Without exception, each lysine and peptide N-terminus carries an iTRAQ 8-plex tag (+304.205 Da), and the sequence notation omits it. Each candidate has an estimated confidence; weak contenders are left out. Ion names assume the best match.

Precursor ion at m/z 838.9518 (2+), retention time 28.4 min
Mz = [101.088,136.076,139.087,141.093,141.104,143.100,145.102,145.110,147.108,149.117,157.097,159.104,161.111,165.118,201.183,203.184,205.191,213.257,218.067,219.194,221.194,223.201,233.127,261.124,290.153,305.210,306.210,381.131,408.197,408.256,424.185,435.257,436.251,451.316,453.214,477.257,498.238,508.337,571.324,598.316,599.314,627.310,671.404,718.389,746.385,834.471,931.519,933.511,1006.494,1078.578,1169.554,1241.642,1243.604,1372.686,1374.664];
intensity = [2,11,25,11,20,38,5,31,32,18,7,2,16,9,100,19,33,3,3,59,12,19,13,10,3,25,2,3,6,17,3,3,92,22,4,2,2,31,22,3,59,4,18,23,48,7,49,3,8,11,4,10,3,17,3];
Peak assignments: {"136.08": "immonium Y", "233.13": "internal PY-CO", "261.12": "internal PY", "305.21": "intact tag", "408.26": "a(1)+", "424.19": "internal PYY", "436.25": "b(1)+", "451.32": "y(1)+", "508.34": "y(2)+", "571.32": "a(2)+", "599.31": "b(2)+", "671.40": "y(3)+", "718.39": "a(3)+", "746.39": "b(3)+", "834.47": "y(4)+", "931.52": "y(5)+", "1006.49": "b(5)+", "1078.58": "y(6)+", "1169.55": "b(6)+", "1241.64": "y(7)+"}
ID: MYFPYYGK
ID confidence: 0.99
PTMs: only the fixed ones
Theoretical neutral mass: 1675.8894 Da
Precursor error: -0.2 ppm
Intensity explained: 48%
Backbone bonds with an ion: 7 of 7
Precursor neutral mass: 1675.889 Da
Order not shown by the fragments: none

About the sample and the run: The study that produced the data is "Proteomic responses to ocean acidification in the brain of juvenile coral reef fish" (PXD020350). Biological source: Acanthochromis polyacanthus. The peptides come from proteins digested with trypsin. Tandem mass spectra were obtained on Q Exactive HF.